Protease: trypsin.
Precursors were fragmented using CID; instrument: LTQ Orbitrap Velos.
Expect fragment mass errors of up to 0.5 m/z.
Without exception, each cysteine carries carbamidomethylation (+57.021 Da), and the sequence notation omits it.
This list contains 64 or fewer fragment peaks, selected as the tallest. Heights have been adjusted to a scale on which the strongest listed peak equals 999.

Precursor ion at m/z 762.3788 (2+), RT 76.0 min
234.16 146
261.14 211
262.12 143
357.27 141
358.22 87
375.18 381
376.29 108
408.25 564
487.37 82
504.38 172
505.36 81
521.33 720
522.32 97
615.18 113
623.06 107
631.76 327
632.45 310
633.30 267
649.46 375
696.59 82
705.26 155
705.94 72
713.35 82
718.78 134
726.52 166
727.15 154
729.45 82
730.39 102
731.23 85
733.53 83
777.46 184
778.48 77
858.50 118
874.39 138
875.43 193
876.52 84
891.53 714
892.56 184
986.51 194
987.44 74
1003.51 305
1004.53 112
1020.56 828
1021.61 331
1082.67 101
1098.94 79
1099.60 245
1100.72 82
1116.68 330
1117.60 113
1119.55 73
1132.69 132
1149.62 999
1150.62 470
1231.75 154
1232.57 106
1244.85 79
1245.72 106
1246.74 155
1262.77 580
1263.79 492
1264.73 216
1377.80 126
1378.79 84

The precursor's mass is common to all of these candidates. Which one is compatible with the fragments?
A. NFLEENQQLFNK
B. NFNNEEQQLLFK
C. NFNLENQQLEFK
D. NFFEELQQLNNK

The answer is A, NFLEENQQLFNK.

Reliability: 0.99
Marked peaks: 234.16 is a2 | 261.14 is y2 | 357.27 is b3-H2O | 375.18 is b3 | 376.29 is b3 isotope | 408.25 is y3 | 487.37 is b4-NH3 | 504.38 is b4 or y4-NH3 | 521.33 is y4 | 522.32 is y4 isotope | 623.06 is y10-H2O++ | 631.76 is y10++ | 633.30 is b5 | 649.46 is y5 | 696.59 is y11-H2O++ | 729.45 is b6-H2O | 730.39 is b6-NH3 | 777.46 is y6 | 778.48 is y6 isotope | 858.50 is b7-NH3 | 875.43 is b7 | 876.52 is b7 isotope | 891.53 is y7 | 892.56 is y7 isotope | 986.51 is b8-NH3 | 987.44 is b8-NH3 isotope | 1003.51 is b8 | 1004.53 is b8 isotope | 1020.56 is y8 | 1021.61 is y8 isotope | 1099.60 is b9-NH3 | 1100.72 is b9-NH3 isotope | 1116.68 is b9 | 1117.60 is b9 isotope | 1149.62 is y9 | 1150.62 is y9 isotope | 1244.85 is y10-H2O | 1245.72 is b10-H2O or y10-NH3 | 1262.77 is y10 | 1263.79 is y10 isotope | 1377.80 is b11 | 1378.79 is b11 isotope